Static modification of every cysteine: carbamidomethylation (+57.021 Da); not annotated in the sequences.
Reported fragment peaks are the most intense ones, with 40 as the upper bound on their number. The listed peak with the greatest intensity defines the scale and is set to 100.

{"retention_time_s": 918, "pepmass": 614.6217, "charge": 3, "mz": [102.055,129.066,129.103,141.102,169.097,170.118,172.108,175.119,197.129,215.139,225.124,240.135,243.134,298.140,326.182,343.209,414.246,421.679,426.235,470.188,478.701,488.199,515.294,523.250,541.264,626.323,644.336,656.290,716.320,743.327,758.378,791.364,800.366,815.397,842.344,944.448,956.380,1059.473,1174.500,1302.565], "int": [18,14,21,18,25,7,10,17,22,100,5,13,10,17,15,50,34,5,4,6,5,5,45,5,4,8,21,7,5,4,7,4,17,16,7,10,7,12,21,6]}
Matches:
#1 EIPAEKDDEGNETAPAR - confident
PTMs: none
Explained intensity: 83%
Backbone bonds with an ion: 12 of 16
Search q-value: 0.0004
Measured neutral mass: 1840.843 Da
Peak identities:
| m/z | ion |
|---|---|
| 102.055 | a1 |
| 141.102 | int(PA-28) |
| 169.097 | int(PA) |
| 172.108 | y3^2 |
| 175.119 | y1 |
| 215.139 | a2 |
| 225.124 | b2-18 |
| 240.135 | int(APA) |
| 243.134 | b2 |
| 298.140 | int(PAE) |
| 326.182 | y3-17 |
| 343.209 | y3 |
| 414.246 | y4 |
| 426.235 | int(PAEK) |
| 488.199 | int(EKDD) |
| 515.294 | y5 |
| 541.264 | int(PAEKD) |
| 626.323 | y6-18 |
| 644.336 | y6 |
| 656.290 | int(PAEKDD) |
| 716.320 | y13^2 |
| 743.327 | y14-17^2 |
| 758.378 | y7 |
| 791.364 | y15-18^2 |
| 800.366 | y15^2 |
| 815.397 | y8 |
| 944.448 | y9 |
| 1059.473 | y10 |
| 1174.500 | y11 |

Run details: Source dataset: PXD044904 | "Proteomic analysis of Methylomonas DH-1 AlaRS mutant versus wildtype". The sample was taken from Methylomonas sp. The study asks why a single-point mutation (L219M) in alanyl-tRNA synthetase raises lactate tolerance in the methanotroph Methylomonas sp. DH-1. Whole-cell proteomes of strains carrying wild-type AlaRS or AlaRS L219M were compared under normal growth and lactate stress. Conditions of this sample: strain: DH-1; material: cells; medium: nitrate mineral salts medium with 20% methane. The proteins had been digested by trypsin. Fragmentation was carried out by HCD, with Q Exactive Plus as the instrument.